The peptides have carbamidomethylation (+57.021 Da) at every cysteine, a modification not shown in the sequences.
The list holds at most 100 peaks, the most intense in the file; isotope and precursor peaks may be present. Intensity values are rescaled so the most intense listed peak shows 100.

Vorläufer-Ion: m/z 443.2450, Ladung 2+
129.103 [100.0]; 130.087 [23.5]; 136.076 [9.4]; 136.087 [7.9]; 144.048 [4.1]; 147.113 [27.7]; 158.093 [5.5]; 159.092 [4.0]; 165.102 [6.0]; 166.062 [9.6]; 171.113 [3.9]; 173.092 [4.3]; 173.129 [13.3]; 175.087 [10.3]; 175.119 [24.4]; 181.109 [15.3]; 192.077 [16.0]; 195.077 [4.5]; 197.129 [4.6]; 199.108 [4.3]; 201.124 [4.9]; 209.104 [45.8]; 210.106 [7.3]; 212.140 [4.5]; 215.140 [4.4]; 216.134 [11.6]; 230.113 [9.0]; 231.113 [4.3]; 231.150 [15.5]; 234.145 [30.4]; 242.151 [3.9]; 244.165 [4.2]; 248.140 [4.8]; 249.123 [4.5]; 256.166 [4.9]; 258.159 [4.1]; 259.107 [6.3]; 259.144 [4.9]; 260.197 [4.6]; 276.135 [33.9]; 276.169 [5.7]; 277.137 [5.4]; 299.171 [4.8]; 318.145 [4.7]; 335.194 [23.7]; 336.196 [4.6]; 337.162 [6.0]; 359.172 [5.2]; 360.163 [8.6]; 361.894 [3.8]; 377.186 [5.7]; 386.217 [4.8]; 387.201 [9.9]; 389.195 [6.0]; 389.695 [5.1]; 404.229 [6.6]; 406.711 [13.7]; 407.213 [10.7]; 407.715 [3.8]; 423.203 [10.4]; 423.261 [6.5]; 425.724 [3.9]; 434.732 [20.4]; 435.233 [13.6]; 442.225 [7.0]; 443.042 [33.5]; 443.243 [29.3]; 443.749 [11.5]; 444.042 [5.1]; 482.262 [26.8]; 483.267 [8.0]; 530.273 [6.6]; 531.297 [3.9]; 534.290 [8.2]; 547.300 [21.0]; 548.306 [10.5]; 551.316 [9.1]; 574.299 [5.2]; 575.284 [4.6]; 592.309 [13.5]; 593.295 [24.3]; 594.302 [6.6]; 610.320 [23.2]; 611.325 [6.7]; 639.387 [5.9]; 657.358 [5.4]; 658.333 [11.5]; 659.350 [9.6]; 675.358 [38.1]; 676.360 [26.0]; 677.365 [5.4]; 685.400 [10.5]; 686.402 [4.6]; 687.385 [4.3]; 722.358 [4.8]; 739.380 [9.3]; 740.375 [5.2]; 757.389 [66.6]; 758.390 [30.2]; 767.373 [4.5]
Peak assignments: 129.103 = y1-H2O | 130.087 = y1-NH3 | 147.113 = y1 | 216.134 = y2-H2O | 234.145 = y2 | 258.159 = b2-H2O | 259.144 = b2-NH3 | 276.169 = b2 | 335.194 = y3 | 336.196 = y3 13C | 386.217 = b3-H2O | 387.201 = b3-NH3 | 404.229 = b3 | 423.203 = internal FQF | 434.732 = p-NH3++ | 435.233 = p-NH3++ 13C | 443.243 = p++ | 443.749 = p++ 13C | 482.262 = y4 | 483.267 = y4 13C | 592.309 = y5-H2O | 593.295 = y5-NH3 | 594.302 = y5-NH3 13C | 610.320 = y5 | 611.325 = y5 13C | 722.358 = b6-NH3 | 739.380 = b6 | 757.389 = y6 | 758.390 = y6 13C
Best match: KFQFTSK [near certain]
Formula: C42H64N10O11 | Mass error: -0.2 ppm | Backbone bonds with an ion: 6 of 6 | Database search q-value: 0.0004 | Source protein: Ceramide kinase (CERK, Q8TCT0) | Position in protein: 457-463 | Neutral mass: 884.475 Da

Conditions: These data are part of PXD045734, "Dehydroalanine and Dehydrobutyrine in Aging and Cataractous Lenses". The sample was obtained from Homo sapiens. Recorded for this sample: material: lens fiber cells; extract: urea-insoluble fraction. The sample was digested using trypsin. The instrument in this experiment was Q Exactive; ions were fragmented by HCD.